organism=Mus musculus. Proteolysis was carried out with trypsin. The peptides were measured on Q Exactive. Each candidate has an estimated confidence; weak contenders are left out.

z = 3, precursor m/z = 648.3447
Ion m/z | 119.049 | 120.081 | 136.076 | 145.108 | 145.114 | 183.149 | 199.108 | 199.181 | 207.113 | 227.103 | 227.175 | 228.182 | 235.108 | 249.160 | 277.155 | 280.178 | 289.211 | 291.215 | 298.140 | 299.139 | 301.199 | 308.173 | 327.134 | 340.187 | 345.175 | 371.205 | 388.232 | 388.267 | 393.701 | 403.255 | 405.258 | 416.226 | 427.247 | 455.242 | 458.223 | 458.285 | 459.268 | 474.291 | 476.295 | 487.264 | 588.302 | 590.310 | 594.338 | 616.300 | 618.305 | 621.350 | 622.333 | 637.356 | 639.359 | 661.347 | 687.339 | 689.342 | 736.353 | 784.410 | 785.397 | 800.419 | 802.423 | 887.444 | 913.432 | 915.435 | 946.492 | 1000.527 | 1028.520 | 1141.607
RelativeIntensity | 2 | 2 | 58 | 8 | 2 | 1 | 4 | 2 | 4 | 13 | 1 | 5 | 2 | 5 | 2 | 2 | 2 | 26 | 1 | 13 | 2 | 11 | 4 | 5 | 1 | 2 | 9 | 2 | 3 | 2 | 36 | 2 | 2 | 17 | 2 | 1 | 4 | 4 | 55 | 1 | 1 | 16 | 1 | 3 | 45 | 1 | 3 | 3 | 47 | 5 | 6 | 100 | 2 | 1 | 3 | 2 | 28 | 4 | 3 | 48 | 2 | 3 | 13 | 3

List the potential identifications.
* [iTRAQ4plex]-YFYAPELLYYANK[iTRAQ4plex] (confidence 99%)

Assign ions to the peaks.
immonium F = 120.081, immonium Y = 136.076, cleaved tag = 145.108, int. PE-CO = 199.108, int. LL-CO = 199.181, int. YA-CO = 207.113, int. PE = 227.103, int. LL = 227.175, int. YA = 235.108, int. LY-CO = 249.160, int. LY = 277.155, a1 = 280.178, y1 = 291.215, int. APE = 298.140, int. YY-CO = 299.139, b1 = 308.173, int. YY = 327.134, int. PEL = 340.187, y2-NH3 = 388.232, y2 = 405.258, a2 = 427.247, b2 = 455.242, y3-H2O = 458.285, y3-NH3 = 459.268, y3 = 476.295, a3 = 590.310, b3 = 618.305, y4-H2O = 621.350, y4-NH3 = 622.333, y4 = 639.359, a4 = 661.347, b4 = 689.342, y5-NH3 = 785.397, y5 = 802.423, a6 = 887.444, b6 = 915.435, a7 = 1000.527, b7 = 1028.520, b8 = 1141.607

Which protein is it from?
Albumin (ALB, P02769, Bos taurus), residues 171 to 183.